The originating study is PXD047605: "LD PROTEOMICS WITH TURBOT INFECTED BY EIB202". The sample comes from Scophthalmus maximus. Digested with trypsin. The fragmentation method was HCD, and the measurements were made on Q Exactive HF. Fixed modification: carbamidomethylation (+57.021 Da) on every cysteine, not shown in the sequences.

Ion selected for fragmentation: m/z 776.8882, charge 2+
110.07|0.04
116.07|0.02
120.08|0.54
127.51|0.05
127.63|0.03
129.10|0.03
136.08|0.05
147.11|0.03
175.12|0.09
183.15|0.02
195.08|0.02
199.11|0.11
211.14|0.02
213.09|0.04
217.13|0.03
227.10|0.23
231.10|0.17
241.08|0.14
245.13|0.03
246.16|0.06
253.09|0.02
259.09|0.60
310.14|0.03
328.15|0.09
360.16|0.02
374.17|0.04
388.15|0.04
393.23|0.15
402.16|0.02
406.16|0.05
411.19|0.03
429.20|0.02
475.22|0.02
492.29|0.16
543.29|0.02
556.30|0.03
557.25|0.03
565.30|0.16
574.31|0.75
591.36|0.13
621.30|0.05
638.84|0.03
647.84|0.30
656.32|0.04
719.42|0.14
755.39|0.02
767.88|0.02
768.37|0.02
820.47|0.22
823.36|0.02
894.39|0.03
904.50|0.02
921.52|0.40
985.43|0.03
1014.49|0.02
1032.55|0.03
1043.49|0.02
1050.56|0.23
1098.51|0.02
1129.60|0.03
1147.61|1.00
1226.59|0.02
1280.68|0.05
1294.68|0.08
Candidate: EEFPETTQVVFAR 99%
Formula: C70H105N17O23
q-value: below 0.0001
Measured neutral mass: 1551.762 Da
Annotated peaks:
110.07|0.04 = unassigned
116.07|0.02 = unassigned
120.08|0.54 = imm F
127.51|0.05 = unassigned
127.63|0.03 = unassigned
129.10|0.03 = unassigned
136.08|0.05 = unassigned
147.11|0.03 = unassigned
175.12|0.09 = y1
183.15|0.02 = unassigned
195.08|0.02 = unassigned
199.11|0.11 = int. PE-CO
211.14|0.02 = unassigned
213.09|0.04 = unassigned
217.13|0.03 = int. FP-CO
227.10|0.23 = int. PE
231.10|0.17 = a2
241.08|0.14 = b2-H2O
245.13|0.03 = int. FP
246.16|0.06 = y2
253.09|0.02 = unassigned
259.09|0.60 = b2
310.14|0.03 = int. PET-H2O
328.15|0.09 = int. PET
360.16|0.02 = unassigned
374.17|0.04 = int. EFP
388.15|0.04 = b3-H2O
393.23|0.15 = y3
402.16|0.02 = unassigned
406.16|0.05 = b3
411.19|0.03 = unassigned
429.20|0.02 = int. PETT
475.22|0.02 = int. FPET
492.29|0.16 = y4
543.29|0.02 = unassigned
556.30|0.03 = unassigned
557.25|0.03 = int. PETTQ
565.30|0.16 = y10-H2O²⁺
574.31|0.75 = y10²⁺
591.36|0.13 = y5
621.30|0.05 = unassigned
638.84|0.03 = y11-H2O²⁺
647.84|0.30 = y11²⁺
656.32|0.04 = int. PETTQV
719.42|0.14 = y6
755.39|0.02 = unassigned
767.88|0.02 = precursor-H2O²⁺
768.37|0.02 = precursor-NH3²⁺
820.47|0.22 = y7
823.36|0.02 = unassigned
894.39|0.03 = unassigned
904.50|0.02 = unassigned
921.52|0.40 = y8
985.43|0.03 = unassigned
1014.49|0.02 = unassigned
1032.55|0.03 = y9-H2O
1043.49|0.02 = unassigned
1050.56|0.23 = y9
1098.51|0.02 = unassigned
1129.60|0.03 = y10-H2O
1147.61|1.00 = y10
1226.59|0.02 = unassigned
1280.68|0.05 = unassigned
1294.68|0.08 = y11